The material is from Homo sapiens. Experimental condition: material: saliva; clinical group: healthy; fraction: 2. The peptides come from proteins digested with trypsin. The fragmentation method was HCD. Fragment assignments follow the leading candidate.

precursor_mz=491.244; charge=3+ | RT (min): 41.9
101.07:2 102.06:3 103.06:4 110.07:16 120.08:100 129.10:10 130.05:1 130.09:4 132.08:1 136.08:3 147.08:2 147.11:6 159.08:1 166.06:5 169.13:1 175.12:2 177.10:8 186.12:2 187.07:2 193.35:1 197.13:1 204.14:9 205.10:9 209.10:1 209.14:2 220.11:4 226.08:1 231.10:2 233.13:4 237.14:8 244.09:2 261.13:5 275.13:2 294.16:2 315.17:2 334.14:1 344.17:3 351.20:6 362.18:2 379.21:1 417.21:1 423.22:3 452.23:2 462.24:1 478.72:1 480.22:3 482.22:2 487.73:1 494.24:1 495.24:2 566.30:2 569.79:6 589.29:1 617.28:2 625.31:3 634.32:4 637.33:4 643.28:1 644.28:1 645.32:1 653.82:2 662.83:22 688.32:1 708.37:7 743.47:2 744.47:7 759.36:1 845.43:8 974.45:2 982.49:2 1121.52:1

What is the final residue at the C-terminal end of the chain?
It is lysine (K).

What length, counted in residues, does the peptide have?
Residue count: 14.

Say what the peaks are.
ion	m/z
y1	147.11
y2	204.14
y3	351.20
y5	566.30
y6	637.33
y7	708.37
y8	845.43
y8++	423.22
y9	982.49
y11++	569.79
y12++	634.32
y13++	662.83
b2	205.10
b3	334.14
b11	1121.52
y1-H2O	129.10
y1-NH3	130.09
y2-H2O	186.12
y4-NH3	462.24
y12-H2O++	625.31
y13-H2O++	653.82
a2	177.10
internal-AS	159.08
internal-GQ[Deamidated]	187.07
internal-HA	209.10
internal-VH-CO	209.14
internal-VH	237.14
internal-GQ[Deamidated]G	244.09
internal-HH	275.13
internal-GVH	294.16
imm(Q)	101.07
imm(H)	110.07
imm(F)	120.08

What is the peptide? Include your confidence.
1) FGQ[Deamidated]GVHHAASQFGK (0.99)

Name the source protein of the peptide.
Suprabasin (SBSN, Q6UWP8), residues 350 to 363.

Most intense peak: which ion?
m/z 120.08, ion imm(F), the immonium ion of phenylalanine.

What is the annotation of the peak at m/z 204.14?
The ion observed at m/z 204.14 is y2. It represents the last 2 residues (GK), charge 1+.

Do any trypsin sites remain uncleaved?
Zero.